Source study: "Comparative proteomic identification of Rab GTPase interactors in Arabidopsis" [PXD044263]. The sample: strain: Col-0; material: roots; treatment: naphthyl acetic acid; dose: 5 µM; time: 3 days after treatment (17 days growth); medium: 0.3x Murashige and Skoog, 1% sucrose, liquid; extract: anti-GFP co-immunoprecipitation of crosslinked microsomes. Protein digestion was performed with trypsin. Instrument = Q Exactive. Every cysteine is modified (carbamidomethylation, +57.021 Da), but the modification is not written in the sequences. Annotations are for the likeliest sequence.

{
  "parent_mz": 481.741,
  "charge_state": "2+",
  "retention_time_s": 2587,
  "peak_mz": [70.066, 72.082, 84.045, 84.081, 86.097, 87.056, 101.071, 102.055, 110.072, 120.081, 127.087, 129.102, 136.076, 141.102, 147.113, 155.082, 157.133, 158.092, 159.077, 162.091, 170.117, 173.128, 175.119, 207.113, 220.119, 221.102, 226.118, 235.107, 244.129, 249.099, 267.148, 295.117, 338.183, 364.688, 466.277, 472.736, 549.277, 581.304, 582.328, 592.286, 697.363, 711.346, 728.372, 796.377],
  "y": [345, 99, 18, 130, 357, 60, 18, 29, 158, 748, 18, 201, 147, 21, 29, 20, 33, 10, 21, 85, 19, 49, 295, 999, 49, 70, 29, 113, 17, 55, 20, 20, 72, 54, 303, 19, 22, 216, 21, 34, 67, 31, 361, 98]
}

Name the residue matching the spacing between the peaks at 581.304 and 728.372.
The spacing comes out at 147.068. That corresponds to phenylalanine (F), residue mass 147.068.

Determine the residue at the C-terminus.
Arginine, written R.

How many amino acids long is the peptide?
7 residues.

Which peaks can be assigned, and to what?
175.119: y1 | 338.183: y2 | 466.277: y3 | 581.304: y4 | 728.372: y5 | 364.688: y5^2+ | 235.107: b2 | 158.092: y1-NH3 | 711.346: y5-NH3 | 207.113: a2 | 472.736: parent-H2O^2+ | 244.129: int(DK) | 84.081: imm K-NH3 | 120.081: imm F | 136.076: imm Y

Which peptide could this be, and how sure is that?
SFFDKYR - 99%

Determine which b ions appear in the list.
b2.

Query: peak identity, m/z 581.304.
Ion: y4. m/z: 581.304. Corresponds to the last 4 residues (DKYR), charge 1+.

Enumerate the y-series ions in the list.
y1, y2, y3, y4 and y5.